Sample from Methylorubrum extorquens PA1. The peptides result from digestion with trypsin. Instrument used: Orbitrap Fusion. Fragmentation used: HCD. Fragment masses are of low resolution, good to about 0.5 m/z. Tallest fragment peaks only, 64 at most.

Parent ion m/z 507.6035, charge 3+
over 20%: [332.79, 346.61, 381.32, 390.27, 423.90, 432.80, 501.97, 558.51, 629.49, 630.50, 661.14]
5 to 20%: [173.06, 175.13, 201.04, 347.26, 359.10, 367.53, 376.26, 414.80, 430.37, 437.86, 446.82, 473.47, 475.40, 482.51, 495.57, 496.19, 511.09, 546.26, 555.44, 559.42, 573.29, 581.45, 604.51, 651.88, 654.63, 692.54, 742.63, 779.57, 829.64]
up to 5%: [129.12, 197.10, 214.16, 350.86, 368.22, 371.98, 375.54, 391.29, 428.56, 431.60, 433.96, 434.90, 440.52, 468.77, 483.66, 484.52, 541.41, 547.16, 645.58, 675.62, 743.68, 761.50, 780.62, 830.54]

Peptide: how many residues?
Residue count: 15.

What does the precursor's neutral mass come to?
The expression (m/z − 1.00728) × 3 evaluates to 1519.789 Da.

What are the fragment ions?
346.61 b6++, 371.98 y8++, 381.32 b7-H2O++, 390.27 b7++, 430.37 y4, 437.86 b8-H2O++, 440.52 b4, 446.82 b8++, 482.51 b9++, 511.09 b10++, 555.44 b5, 558.51 y6, 559.42 y6 isotope, 629.49 y7, 630.50 y7 isotope, 654.63 y13++, 692.54 b6, 742.63 y8, 743.68 y8 isotope, 761.50 b7-H2O, 779.57 b7, 780.62 b7 isotope, 829.64 y9, 830.54 y9 isotope

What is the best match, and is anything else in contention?
GRPEDHSIAGAAIAR (prob. 0.99)

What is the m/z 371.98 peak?
m/z 371.98 is assigned as y8++, that is, the last 8 residues (IAGAAIAR), charge 2+.